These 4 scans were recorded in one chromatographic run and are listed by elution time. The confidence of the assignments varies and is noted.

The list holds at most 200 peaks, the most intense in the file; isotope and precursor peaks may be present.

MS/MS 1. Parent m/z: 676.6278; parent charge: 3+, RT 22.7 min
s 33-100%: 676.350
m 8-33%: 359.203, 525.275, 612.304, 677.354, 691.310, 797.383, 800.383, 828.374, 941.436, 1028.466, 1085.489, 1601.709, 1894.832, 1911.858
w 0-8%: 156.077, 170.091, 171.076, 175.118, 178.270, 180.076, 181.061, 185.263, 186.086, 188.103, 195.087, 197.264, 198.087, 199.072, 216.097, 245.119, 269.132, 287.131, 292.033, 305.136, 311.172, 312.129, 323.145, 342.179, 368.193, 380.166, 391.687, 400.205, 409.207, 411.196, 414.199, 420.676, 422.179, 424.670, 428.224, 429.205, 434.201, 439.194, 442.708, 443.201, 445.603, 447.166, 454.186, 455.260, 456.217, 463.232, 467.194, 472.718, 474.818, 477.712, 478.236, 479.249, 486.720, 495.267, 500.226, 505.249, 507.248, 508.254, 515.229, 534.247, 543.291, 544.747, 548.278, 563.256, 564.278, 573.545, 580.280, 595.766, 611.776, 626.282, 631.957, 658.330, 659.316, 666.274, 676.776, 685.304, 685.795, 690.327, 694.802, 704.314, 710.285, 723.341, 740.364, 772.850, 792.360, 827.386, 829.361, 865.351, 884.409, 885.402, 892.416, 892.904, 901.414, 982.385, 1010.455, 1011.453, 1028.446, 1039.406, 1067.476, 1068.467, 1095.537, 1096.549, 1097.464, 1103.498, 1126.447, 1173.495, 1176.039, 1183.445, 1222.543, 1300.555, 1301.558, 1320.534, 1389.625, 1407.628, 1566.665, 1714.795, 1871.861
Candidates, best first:
#1 QSLGHGQHGSGSGQSPS(+79.97)PSR | 95%
Mods: phosphorylation on S17
Precursor error: +0.5 ppm
Intensity explained: 43%
Protein match: Hornerin (HRNR, Q86YZ3)
Peak assignments: 175.118 y1, 186.086 int GQ, 188.103 a2, 195.087 int GH, 198.087 b2-H2O, 199.072 b2-NH3, 216.097 b2, 311.172 b3-H2O, 312.129 y5^2, 323.145 int HGQ, 342.179 y3-NH3, 359.203 y3, 368.193 b4-H2O, 380.166 int GHGQ, 414.199 b8-H2O^2, 428.224 y4-H3PO4, 442.708 b9-H2O^2, 443.201 b9-NH3^2, 486.720 b10-NH3^2, 505.249 b5-H2O, 515.229 b11-NH3^2, 525.275 y5-H3PO4, 563.256 b6-NH3, 580.280 b6, 595.766 b13^2, 611.776 y13-H3PO4^2, 612.304 y6-H3PO4, 690.327 b7-H2O, 691.310 b7-NH3, 694.802 b15-NH3^2, 704.314 y15-H3PO4^2, 710.285 y6, 740.364 y7-H3PO4, 772.850 y16-H3PO4^2, 797.383 y8-H3PO4, 827.386 b8-H2O, 828.374 b8-NH3, 884.409 b9-H2O, 901.414 y19-H3PO4^2, 941.436 y10-H3PO4, 982.385 y9, 1028.466 b11-H2O, 1039.406 y10, 1085.489 y12-H3PO4, 1126.447 y11, 1173.495 b13-NH3, 1222.543 y13-H3PO4, 1301.558 b14-NH3, 1320.534 y13, 1407.628 y15-H3PO4, 1601.709 y17-H3PO4, 1714.795 y18-H3PO4

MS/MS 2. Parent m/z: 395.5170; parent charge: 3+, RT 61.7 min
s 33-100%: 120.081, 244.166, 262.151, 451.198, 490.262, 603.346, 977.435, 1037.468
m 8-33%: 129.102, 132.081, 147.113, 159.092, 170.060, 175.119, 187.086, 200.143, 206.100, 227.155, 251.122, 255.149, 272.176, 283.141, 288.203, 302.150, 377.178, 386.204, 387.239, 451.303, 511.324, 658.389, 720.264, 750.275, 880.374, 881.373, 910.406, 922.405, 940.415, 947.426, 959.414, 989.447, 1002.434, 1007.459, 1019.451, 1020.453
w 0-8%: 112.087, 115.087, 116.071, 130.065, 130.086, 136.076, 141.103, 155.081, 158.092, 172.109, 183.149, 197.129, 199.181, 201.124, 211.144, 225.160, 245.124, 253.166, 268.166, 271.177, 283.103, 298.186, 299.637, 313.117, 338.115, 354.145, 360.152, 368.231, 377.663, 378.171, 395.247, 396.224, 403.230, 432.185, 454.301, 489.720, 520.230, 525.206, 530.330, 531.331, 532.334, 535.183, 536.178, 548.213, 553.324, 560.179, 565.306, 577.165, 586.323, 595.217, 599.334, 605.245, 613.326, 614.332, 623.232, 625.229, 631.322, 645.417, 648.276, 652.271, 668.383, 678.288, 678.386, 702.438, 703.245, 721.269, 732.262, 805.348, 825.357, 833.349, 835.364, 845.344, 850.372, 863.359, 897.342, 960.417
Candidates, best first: unknown

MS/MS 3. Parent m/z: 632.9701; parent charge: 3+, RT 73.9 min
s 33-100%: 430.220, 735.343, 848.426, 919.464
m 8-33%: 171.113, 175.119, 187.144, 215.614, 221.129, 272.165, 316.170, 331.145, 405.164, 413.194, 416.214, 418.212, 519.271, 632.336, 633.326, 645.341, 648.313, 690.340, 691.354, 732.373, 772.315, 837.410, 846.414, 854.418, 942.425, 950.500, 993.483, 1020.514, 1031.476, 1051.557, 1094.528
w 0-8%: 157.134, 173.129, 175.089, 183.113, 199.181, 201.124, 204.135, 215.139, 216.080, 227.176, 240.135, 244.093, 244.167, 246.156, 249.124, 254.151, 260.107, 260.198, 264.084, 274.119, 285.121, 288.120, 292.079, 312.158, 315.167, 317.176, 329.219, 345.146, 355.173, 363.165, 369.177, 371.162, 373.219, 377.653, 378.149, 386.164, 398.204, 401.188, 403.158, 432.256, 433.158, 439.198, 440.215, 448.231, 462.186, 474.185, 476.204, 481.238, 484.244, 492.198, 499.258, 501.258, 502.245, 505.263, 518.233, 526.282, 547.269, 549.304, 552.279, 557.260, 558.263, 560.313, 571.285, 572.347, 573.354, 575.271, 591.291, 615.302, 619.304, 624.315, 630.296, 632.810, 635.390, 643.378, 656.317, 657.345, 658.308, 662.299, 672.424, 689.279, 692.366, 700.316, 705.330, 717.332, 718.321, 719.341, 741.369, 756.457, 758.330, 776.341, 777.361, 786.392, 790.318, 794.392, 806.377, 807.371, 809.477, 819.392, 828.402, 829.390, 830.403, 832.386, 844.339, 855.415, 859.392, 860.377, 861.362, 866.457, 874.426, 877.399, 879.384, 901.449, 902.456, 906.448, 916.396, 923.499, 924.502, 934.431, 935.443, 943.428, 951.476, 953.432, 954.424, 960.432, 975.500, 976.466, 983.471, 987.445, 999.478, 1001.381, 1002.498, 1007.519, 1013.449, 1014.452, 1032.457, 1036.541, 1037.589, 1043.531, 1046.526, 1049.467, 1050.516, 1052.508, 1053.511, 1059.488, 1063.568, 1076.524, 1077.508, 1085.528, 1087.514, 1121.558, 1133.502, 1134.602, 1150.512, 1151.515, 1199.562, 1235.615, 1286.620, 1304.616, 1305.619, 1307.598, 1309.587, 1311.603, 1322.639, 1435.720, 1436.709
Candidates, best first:
#1 AVC(+57.02)MLSNTTAISEAW(+15.99)AR | 90%
Mods: carbamidomethylation on C3 and oxidation on W15
Precursor error: +0.8 ppm
Intensity explained: 45%
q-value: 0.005
Protein match: Tubulin/FtsZ 2-layer sandwich domain-containing protein (g.28699, A0A1B6EJZ0)
Location: 36-52
Peak assignments: 171.113 b2, 173.129 int LS-CO, 175.119 y1, 183.113 int LS-H2O, 201.124 int LS, 246.156 y2, 260.107 int VC(+57.02), 264.084 int C(+57.02)M-CO, 274.119 int AW(+15.99), 288.120 int SEA, 292.079 int C(+57.02)M, 315.167 int LSN, 331.145 b3, 405.164 int C(+57.02)ML, 416.214 int LSNT, 430.220 y3-H2O, 448.231 y3, 462.186 b4, 492.198 int C(+57.02)MLS, 501.258 y4-H2O, 502.245 y4-NH3, 519.271 y4, 552.279 y10-H2O^2, 557.260 b5-H2O, 558.263 b5-H2O isotope, 575.271 b5, 630.296 y5-H2O, 648.313 y5, 662.299 b6, 717.332 y6-H2O, 718.321 y6-NH3, 735.343 y6, 758.330 b7-H2O, 776.341 b7, 848.426 y7, 859.392 b8-H2O, 860.377 b8-NH3, 877.399 b8, 901.449 y8-H2O, 902.456 y8-H2O isotope, 919.464 y8, 960.432 b9-H2O, 1002.498 y9-H2O, 1020.514 y9, 1031.476 b10-H2O, 1032.457 b10-NH3, 1049.467 b10, 1121.558 y10, 1235.615 y11, 1304.616 y12-H2O, 1305.619 y12-H2O isotope, 1322.639 y12, 1435.720 y13

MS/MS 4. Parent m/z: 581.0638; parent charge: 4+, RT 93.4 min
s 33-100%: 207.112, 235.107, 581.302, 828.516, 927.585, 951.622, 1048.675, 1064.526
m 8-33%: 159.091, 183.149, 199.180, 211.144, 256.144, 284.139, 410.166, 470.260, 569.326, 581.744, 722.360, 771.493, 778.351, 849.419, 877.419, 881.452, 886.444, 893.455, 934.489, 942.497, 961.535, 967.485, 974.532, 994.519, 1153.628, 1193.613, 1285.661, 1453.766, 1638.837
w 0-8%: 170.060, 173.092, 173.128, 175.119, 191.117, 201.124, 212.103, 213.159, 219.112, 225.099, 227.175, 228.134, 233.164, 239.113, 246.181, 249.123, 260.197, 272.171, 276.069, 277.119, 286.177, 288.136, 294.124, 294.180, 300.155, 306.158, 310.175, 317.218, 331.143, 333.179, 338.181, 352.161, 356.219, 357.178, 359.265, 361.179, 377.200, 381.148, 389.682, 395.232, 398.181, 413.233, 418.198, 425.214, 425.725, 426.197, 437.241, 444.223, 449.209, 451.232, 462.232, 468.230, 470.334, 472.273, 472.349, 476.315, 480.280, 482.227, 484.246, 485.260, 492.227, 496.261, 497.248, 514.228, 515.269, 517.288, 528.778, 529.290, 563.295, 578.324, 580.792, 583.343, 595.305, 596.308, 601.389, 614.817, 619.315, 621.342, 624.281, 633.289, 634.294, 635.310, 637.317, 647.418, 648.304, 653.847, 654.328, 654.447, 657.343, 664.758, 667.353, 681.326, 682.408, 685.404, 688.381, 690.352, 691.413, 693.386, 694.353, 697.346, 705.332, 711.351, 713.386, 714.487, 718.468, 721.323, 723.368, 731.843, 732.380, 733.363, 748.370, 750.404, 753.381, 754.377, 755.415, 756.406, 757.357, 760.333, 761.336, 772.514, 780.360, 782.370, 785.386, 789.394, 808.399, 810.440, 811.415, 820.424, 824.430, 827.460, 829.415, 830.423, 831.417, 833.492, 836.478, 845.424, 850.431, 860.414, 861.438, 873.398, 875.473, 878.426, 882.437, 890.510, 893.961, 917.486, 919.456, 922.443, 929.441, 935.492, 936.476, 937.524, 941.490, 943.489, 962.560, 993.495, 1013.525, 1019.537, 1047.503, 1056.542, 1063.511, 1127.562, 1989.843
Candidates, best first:
#1 LLH(+57.02)ESLMLVTALNPHIGYDK | 30%
Peak assignments: 199.180 a2, 227.175 b2, 482.227 y4, 528.778 y9^2, 595.305 y5, 596.308 y5 isotope, 614.817 y11^2, 619.315 b5-H2O, 637.317 b5, 732.380 y6, 750.404 b6, 811.415 y7-H2O, 829.415 y7, 830.423 y7 isotope, 881.452 b7, 942.497 y17-NH3^2, 994.519 b8, 1056.542 y9, 1127.562 y10

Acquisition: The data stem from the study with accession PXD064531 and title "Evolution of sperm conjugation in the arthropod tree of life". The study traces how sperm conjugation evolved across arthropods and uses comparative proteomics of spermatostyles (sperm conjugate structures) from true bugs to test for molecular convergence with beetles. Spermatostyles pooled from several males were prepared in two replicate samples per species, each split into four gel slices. Sample conditions: organism: Cuerna striata; material: spermatostyles (pooled from several males); extract: SDS-PAGE gel slice, in-gel tryptic digest; fraction: gel slice 3. Proteolysis was carried out with trypsin. Mass spectrometer: Orbitrap Fusion Lumos.